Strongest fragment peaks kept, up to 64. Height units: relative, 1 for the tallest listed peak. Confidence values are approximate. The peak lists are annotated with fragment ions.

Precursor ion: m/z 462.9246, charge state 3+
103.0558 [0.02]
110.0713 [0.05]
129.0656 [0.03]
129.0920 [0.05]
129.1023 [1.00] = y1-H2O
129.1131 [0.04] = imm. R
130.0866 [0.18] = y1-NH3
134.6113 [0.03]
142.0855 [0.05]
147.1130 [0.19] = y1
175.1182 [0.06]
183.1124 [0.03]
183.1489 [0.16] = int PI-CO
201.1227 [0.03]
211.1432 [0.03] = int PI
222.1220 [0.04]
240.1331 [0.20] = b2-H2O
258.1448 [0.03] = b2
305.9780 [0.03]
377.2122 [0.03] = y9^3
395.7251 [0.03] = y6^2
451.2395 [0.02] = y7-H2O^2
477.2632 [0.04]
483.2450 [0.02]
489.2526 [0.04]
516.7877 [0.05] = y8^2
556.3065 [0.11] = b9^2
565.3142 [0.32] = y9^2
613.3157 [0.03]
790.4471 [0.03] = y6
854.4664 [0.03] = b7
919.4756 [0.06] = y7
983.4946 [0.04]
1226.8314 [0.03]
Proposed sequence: EKPIETRKEEK
Chance of being right: 99%
Also possible: none found
Monoisotopic mass: 1385.7514 Da
Explained intensity: 80%
Bonds covered: 7 of 10
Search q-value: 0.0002
From protein: Tropomodulin-2 (TMOD2, Q9NZR1)
Protein positions: 102-112
Taxon: Homo sapiens
Neutral mass: 1385.752 Da

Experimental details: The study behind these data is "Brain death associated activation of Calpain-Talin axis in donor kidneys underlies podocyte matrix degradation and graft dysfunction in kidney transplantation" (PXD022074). The sample comes from Homo sapiens. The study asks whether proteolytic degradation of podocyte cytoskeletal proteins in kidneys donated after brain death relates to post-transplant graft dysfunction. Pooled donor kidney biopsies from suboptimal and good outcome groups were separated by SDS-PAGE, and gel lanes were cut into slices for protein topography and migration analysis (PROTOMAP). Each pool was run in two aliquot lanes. The digestion used trypsin. Instrument: Q Exactive HF.